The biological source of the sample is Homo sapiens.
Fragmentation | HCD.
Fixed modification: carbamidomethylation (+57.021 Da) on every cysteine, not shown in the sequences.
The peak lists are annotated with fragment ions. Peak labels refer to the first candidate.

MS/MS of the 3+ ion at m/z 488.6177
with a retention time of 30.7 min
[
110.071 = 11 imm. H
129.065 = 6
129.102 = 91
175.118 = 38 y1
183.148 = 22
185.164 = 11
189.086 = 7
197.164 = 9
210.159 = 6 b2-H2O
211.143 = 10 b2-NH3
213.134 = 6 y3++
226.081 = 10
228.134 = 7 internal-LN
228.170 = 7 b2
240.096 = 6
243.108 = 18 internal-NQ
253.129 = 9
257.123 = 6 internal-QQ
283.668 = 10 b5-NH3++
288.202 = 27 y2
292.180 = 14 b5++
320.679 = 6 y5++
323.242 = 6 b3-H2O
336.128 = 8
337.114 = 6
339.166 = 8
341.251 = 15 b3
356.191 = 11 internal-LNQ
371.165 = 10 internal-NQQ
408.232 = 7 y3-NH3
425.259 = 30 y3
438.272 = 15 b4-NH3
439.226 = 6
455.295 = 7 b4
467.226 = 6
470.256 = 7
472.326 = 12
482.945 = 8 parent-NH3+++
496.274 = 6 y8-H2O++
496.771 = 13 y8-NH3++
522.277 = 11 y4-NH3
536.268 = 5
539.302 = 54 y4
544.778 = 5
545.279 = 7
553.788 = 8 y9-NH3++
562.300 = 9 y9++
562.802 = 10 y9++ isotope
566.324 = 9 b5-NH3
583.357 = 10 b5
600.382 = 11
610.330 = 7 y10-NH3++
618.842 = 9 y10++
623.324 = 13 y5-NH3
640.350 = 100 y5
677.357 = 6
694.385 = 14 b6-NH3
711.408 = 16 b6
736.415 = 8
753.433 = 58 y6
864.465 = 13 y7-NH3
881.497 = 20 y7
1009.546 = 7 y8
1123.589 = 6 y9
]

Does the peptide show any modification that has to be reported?
Nope.

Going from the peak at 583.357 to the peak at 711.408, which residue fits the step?
The spacing comes out at 128.051. That corresponds to glutamine (Q), residue mass 128.059.

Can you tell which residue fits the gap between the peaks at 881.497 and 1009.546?
The two peaks differ by 128.049; this matches glutamine (Q), residue mass 128.059.

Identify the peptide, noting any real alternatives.
KVLNQQLTNHIR - 99%

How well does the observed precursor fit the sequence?
Expected m/z 488.6196; deviation -3.8 ppm.

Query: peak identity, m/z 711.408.
m/z 711.408: b6, the first 6 residues (KVLNQQ), charge 1+.

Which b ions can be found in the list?
b2, b3, b4, b5 and b6.

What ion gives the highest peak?
The peak at m/z 640.350 is the ion y5, which here means the last 5 residues (TNHIR), charge 1+.